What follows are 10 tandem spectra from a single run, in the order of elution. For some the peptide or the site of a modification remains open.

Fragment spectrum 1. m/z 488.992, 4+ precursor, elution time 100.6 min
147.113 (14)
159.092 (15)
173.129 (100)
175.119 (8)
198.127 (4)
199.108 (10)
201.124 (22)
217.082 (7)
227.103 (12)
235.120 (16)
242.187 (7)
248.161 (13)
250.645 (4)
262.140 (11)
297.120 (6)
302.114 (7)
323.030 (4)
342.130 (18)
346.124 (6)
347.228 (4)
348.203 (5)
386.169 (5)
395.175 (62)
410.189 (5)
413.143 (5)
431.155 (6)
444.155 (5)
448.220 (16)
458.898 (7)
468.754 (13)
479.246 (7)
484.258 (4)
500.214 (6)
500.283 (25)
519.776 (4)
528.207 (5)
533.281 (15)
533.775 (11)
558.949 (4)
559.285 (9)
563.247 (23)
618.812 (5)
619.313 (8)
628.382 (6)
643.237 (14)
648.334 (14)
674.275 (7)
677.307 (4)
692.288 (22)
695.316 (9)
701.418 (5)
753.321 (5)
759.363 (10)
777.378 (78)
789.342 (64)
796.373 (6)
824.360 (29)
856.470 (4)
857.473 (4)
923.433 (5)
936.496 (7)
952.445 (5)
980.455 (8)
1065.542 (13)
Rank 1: IKPHLMSQ(deam)EVPEDWDK, probable
Interpreted peaks: 147.113: y1, 159.092: imm(W), 242.187: b2, 262.140: y2, 342.130: int. PED, 346.124: int. SQ(deam)E, 348.203: int. PHL, 386.169: y6-H2O^2, 395.175: y6^2, 431.155: int. EDW, 448.220: y3, 468.754: b8^2, 479.246: int. PHLM, 528.207: int. PEDW, 563.247: y4, 643.237: int. PEDWD, 674.275: y5-H2O, 692.288: y5, 695.316: int. PHLMSQ(deam), 789.342: y6, 936.496: b8, 1065.542: b9

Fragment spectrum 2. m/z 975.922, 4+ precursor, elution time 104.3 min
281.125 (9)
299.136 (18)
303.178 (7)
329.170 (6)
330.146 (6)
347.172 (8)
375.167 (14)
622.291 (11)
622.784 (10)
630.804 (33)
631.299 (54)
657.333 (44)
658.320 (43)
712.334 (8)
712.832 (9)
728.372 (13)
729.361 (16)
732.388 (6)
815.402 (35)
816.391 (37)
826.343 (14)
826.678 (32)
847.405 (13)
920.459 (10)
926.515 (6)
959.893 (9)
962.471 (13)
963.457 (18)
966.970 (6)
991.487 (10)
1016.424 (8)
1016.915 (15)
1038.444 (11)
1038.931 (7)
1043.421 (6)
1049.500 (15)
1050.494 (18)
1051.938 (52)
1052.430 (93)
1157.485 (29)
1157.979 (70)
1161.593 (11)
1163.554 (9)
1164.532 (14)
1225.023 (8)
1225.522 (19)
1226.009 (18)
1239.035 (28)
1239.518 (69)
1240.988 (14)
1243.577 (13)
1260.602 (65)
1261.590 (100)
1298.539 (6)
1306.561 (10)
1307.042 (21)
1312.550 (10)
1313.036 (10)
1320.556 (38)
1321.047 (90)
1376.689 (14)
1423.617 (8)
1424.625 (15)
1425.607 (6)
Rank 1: VANYQRDGPMC(cam)MHDN(deam)QGGAPNYYPNSFSAPEQQR, uncertain or VANYQRDGPMC(cam)MHDNQ(deam)GGAPNYYPNSFSAPEQQR, uncertain
Interpreted peaks, assuming the first: 281.125: int. PNS-H2O, 299.136: int. PNS, 303.178: y2, 329.170: y5^2, 375.167: int. PNY, 622.291: y11-NH3^2, 630.804: y11^2, 657.333: y5, 712.334: y12^2, 712.832: y12^2 M+1, 728.372: y6, 732.388: b6, 815.402: y7, 826.678: b22^3, 847.405: b7, 959.893: b16^2, 962.471: y8, 963.457: y17^2, 1016.915: b18^2, 1043.421: b19-H2O^2, 1049.500: y9, 1052.430: b19^2, 1157.485: b31^3, 1157.979: b21^2, 1163.554: y10, 1239.518: b22^2, 1243.577: y11-NH3, 1260.602: y11, 1321.047: b23^2, 1423.617: b12

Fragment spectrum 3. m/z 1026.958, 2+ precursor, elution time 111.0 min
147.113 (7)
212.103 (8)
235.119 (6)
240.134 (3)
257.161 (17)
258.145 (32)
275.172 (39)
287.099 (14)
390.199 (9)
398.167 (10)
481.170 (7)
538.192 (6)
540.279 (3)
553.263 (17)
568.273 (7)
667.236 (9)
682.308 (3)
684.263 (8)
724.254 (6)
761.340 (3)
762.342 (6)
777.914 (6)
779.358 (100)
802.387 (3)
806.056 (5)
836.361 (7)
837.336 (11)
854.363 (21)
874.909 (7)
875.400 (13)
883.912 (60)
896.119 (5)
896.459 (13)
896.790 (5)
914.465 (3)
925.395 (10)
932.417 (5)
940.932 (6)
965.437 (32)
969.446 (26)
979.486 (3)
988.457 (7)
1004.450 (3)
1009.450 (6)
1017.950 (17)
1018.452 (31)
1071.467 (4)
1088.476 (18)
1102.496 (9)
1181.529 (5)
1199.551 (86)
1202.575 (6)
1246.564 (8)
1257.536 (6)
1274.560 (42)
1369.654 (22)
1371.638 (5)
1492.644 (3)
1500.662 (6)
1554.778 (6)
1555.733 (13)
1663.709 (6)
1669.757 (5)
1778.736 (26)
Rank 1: N(deam)GNPNGEGLPHWPEYDQK, secure
Interpreted peaks: 147.113: y1, 212.103: int. NP, 235.119: int. PH, 257.161: y2-H2O, 258.145: y2-NH3, 275.172: y2, 287.099: b3, 390.199: y3, 398.167: int. PNGE, 481.170: b5-NH3, 538.192: b6-NH3, 553.263: y4, 568.273: int. PNGEGL, 667.236: b7-NH3, 682.308: y5, 684.263: b7, 724.254: b8-NH3, 761.340: y6-H2O, 779.358: y6, 836.361: b9-H2O, 837.336: b9-NH3, 854.363: b9, 874.909: y15-H2O^2, 875.400: y15-NH3^2, 883.912: y15^2, 932.417: y16-NH3^2, 940.932: y16^2, 965.437: y7, 969.446: y17^2, 1017.950: precursor-H2O^2, 1018.452: precursor-NH3^2, 1088.476: b11, 1102.496: y8, 1181.529: y9-H2O, 1199.551: y9, 1246.564: a12, 1257.536: b12-NH3, 1274.560: b12, 1369.654: y11, 1500.662: b14, 1555.733: y13, 1663.709: b15, 1669.757: y14, 1778.736: b16

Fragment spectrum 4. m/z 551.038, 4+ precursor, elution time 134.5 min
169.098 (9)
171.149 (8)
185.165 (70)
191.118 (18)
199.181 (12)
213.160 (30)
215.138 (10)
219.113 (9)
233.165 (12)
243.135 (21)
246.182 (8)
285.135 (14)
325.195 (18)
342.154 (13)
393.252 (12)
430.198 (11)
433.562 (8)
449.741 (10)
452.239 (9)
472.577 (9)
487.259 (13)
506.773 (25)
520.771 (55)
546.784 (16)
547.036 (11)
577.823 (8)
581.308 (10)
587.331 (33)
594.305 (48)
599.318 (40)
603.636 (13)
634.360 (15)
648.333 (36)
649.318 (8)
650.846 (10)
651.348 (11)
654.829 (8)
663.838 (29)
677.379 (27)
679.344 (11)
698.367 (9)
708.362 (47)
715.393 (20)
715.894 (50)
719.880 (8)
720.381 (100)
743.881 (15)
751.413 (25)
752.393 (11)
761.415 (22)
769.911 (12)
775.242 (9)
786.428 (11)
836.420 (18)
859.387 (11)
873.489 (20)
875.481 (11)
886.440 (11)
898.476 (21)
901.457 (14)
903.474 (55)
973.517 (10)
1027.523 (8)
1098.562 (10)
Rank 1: PLRFYPEHFLDAQGHFVK, secure
Interpreted peaks: 246.182: y2, 393.252: y3, 433.562: y11^3, 452.239: b7^2, 472.577: b11^3, 520.771: b8^2, 546.784: precursor-NH3^4, 547.036: precursor-NH3^4 M+1, 581.308: y10^2, 587.331: y5, 594.305: b9^2, 603.636: b15^3, 650.846: b10^2, 651.348: b10^2 M+1, 677.379: b5, 698.367: y6-NH3, 708.362: b11^2, 715.393: y6, 743.881: b12^2, 786.428: y7, 836.420: b14^2, 875.481: a7, 886.440: b7-NH3, 901.457: y8, 903.474: b7

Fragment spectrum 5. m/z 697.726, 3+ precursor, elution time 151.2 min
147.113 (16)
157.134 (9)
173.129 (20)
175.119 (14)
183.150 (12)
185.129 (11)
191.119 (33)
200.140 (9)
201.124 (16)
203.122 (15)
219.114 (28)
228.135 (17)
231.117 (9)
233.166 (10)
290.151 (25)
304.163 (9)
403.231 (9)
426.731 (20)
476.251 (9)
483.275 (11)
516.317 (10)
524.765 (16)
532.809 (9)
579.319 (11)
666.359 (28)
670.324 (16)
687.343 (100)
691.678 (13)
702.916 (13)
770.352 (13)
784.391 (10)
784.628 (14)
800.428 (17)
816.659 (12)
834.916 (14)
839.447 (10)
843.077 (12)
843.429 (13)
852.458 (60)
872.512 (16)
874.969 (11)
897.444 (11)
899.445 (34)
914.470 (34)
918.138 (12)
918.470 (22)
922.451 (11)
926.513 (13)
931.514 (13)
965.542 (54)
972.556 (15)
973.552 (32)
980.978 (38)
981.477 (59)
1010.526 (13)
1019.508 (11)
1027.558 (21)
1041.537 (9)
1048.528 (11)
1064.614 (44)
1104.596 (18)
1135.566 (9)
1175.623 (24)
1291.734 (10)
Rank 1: LIRDGSID(-h2o)LVINLPNNNTK, outside chance or LIRD(-h2o)GSIDLVINLPNNNTK, outside chance or LIRDGS(-h2o)IDLVINLPNNNTK, outside chance
Interpreted peaks, assuming the first: 147.113: y1, 426.731: b8^2, 476.251: y4, 483.275: b9^2, 532.809: b10^2, 687.343: y6, 702.916: b13^2, 800.428: y7, 852.458: b8, 897.444: y8-NH3, 914.470: y8, 965.542: b9, 1010.526: y9-NH3, 1027.558: y9, 1064.614: b10, 1291.734: b12

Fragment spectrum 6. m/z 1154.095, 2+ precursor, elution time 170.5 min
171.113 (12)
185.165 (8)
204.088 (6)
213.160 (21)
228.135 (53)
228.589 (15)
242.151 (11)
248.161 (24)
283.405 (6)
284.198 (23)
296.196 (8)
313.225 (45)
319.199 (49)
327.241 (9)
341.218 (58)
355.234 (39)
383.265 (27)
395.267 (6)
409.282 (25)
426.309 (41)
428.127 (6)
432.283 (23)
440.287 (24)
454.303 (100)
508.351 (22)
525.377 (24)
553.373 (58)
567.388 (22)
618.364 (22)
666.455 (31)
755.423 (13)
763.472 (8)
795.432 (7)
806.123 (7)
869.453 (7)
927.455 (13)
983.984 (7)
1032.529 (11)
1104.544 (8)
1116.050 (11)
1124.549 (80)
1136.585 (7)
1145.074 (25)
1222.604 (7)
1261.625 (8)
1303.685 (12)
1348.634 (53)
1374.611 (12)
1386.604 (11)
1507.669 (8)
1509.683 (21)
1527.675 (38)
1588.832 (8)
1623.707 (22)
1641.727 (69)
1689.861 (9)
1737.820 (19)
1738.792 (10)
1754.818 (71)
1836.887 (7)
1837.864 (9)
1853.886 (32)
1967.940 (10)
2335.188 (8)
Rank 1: unknown

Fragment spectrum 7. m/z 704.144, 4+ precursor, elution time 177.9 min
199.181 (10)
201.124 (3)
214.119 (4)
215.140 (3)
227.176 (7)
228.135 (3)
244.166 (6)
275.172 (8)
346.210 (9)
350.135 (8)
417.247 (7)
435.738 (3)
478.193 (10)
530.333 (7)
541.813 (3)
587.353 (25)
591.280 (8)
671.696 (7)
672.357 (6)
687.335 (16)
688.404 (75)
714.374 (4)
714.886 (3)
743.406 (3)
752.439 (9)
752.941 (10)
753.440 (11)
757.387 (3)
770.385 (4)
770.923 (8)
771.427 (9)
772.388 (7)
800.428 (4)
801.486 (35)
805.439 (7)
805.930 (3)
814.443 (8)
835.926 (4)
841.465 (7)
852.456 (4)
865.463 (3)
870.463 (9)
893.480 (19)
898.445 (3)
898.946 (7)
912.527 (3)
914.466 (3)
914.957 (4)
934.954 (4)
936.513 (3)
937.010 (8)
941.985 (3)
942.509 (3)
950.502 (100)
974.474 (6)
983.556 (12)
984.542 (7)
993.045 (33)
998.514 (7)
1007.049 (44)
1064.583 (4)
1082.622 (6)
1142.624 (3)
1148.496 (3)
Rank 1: ILESDRK(ac)EPLFGISTGNIITGLAAGAK, outside chance
Interpreted peaks: 199.181: a2, 201.124: y2-NH3, 215.140: int. IT, 227.176: b2, 228.135: int. NI, 275.172: y3, 346.210: y4, 417.247: y5, 530.333: y6, 587.353: y7, 671.696: b18^3, 688.404: y8, 714.374: b6, 770.923: b13^2, 771.427: b13^2 M+1, 801.486: y9, 805.439: b14-H2O^2, 805.930: b14-NH3^2, 814.443: b14^2, 893.480: b16^2, 941.985: b17-NH3^2, 950.502: b17^2, 998.514: b18-NH3^2, 1007.049: b18^2, 1142.624: b21^2

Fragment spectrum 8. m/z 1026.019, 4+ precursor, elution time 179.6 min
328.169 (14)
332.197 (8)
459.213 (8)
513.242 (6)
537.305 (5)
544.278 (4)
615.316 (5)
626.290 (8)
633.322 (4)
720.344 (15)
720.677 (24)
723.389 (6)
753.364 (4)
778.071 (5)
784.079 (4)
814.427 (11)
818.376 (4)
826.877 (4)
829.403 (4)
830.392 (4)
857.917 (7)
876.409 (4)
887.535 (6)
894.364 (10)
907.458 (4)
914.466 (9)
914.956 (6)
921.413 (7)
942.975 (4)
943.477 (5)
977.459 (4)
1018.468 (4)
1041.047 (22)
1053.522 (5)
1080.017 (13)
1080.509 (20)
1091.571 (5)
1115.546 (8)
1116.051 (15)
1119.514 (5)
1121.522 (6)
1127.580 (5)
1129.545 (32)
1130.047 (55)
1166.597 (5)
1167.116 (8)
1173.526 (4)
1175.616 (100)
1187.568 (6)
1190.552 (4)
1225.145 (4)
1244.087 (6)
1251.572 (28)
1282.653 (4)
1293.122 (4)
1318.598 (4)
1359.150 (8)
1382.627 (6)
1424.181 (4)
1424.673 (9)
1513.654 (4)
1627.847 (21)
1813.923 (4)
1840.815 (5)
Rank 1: LFATEATSDW(kyn)LNANNVPATPVAWPSQEGQNPSLSSIRK, outside chance
Interpreted peaks: 332.197: b3, 537.305: int. PATPVA, 544.278: b5-H2O, 615.316: b6-H2O, 633.322: b6, 784.079: y22^3, 814.427: y15^2, 887.535: y8, 907.458: y16^2, 942.975: y17^2, 943.477: y17^2 M+1, 1041.047: y19^2, 1091.571: y20^2, 1166.597: y22-H2O^2, 1175.616: y22^2, 1225.145: y23^2, 1424.673: b13, 1627.847: y15, 1813.923: y16

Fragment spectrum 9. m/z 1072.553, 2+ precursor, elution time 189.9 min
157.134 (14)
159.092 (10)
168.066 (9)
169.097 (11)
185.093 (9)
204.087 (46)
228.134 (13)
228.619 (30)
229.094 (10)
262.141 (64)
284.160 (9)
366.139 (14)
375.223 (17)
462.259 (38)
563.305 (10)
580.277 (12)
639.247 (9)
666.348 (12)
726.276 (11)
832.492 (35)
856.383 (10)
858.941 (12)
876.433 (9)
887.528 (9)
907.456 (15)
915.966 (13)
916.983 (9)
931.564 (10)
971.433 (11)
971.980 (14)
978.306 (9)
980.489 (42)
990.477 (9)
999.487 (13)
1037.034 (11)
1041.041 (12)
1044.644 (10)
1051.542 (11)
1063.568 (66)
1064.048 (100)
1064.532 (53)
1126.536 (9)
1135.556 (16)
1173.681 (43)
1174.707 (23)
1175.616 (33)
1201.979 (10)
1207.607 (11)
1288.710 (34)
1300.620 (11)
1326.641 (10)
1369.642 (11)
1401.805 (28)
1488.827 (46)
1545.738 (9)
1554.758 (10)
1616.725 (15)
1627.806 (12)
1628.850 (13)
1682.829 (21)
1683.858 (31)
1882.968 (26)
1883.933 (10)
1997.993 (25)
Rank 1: ALENN(-nh3)MSLDEIVRLTSIDK, uncertain or ALEN(-nh3)NMSLDEIVRLTSIDK, outside chance
Interpreted peaks, assuming the first: 157.134: a2, 262.141: y2, 375.223: y3, 462.259: y4, 563.305: y5, 639.247: b6-NH3, 726.276: b7-NH3, 832.492: y7, 856.383: b8, 858.941: y15^2, 876.433: b16-H2O^2, 907.456: y16-NH3^2, 915.966: y16^2, 931.564: y8, 971.433: b9, 971.980: y17-NH3^2, 980.489: y17^2, 990.477: b18-H2O^2, 999.487: b18^2, 1037.034: y18^2, 1044.644: y9, 1064.048: precursor-NH3^2, 1173.681: y10, 1288.710: y11, 1401.805: y12, 1488.827: y13, 1682.829: b15, 1882.968: b17, 1997.993: b18

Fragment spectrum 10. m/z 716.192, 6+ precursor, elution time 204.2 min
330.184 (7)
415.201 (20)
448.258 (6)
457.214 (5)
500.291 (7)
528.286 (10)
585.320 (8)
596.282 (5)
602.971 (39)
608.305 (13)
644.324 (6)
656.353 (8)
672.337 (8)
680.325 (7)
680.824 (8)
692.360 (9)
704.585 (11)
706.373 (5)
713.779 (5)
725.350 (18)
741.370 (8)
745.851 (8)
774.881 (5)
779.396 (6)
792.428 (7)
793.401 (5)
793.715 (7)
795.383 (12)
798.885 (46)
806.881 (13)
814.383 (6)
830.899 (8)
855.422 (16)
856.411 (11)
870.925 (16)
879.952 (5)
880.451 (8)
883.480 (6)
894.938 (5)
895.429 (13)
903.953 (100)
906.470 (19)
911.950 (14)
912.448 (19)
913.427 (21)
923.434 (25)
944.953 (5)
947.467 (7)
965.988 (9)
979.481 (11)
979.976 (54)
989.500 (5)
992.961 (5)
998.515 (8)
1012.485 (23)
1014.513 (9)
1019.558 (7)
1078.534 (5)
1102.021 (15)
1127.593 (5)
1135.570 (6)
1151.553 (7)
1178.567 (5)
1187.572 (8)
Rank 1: AFVTHGGAN(deam)GVYEAIYHGIPM(ox)IGIPLFGEQHDNIAHMVAK, favoured or AFVTHGGAN(deam)GVYEAIYHGIP(ox)MIGIPLFGEQHDNIAHMVAK, outside chance
Interpreted peaks, assuming the first: 415.201: int. GIPM(ox), 448.258: y4, 457.214: b10^2, 528.286: int. PM(ox)IGI, 585.320: y5, 602.971: y16^3, 656.353: y6, 672.337: int. PLFGEQ, 725.350: y13^2, 741.370: b8, 798.885: y14^2, 855.422: y15^2, 883.480: y8, 895.429: y16-NH3^2, 903.953: y16^2, 913.427: b10, 923.434: b18^2, 979.976: b19^2, 998.515: y9, 1012.485: b11, 1102.021: b21^2, 1135.570: y10, 1178.567: b23-NH3^2

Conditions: Taxonomy: Mus musculus. The study asks how the mRNA-binding protein CLUH organises mitochondrial metabolism in liver cells in response to nutrients. Label-free proteomics compared primary hepatocytes from liver-specific Cluh knockout mice and wild-type littermates, under basal glucose-rich medium and after 2 h of HBSS starvation. The sample: material: primary hepatocytes; genotype: liver-specific Cluh knockout. Digestion protease: trypsin. Instrument = Q Exactive; fragmentation = HCD.